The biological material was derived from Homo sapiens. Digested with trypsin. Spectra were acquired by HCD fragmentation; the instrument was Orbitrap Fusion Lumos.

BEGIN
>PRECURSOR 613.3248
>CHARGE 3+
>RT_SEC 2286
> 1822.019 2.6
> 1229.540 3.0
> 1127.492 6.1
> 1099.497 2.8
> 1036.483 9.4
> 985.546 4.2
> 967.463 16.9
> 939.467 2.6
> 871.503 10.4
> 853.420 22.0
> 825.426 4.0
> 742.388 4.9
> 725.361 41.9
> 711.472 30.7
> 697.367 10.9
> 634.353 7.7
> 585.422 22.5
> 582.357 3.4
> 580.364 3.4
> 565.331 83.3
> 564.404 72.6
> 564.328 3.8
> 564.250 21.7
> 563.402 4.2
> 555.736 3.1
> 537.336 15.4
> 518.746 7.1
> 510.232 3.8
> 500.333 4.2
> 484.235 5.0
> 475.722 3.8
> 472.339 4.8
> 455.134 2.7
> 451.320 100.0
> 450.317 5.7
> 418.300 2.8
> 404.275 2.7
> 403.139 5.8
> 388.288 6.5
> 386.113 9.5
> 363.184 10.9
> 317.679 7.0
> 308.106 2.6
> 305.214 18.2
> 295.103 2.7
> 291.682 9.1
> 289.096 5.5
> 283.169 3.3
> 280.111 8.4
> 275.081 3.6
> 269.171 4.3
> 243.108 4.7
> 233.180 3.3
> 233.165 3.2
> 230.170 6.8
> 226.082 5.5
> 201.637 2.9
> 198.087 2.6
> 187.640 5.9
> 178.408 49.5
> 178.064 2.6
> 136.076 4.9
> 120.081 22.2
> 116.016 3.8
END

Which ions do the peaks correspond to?
120.081 is imm. F, 136.076 is imm. Y, 243.108 is internal-QN, 275.081 is internal-NC[Carbamidomethyl], 280.111 is internal-C[Carbamidomethyl]F-CO, 289.096 is internal-C[Carbamidomethyl]Q, 305.214 is whole tag, 308.106 is internal-C[Carbamidomethyl]F, 403.139 is internal-C[Carbamidomethyl]QN, 451.320 is y1, 537.336 is a2, 564.404 is y2, 565.331 is b2, 697.367 is a3, 711.472 is y3, 725.361 is b3, 825.426 is a4, 853.420 is b4, 871.503 is y4, 939.467 is a5, 967.463 is b5, 985.546 is y5, 1099.497 is a6, 1127.492 is b6

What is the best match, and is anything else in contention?
[TMTpro]-PYC[Carbamidomethyl]QNC[Carbamidomethyl]FLK[TMTpro] (confidence 99%)

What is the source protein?
Paxillin (PXN, P49023), residues 580 to 588.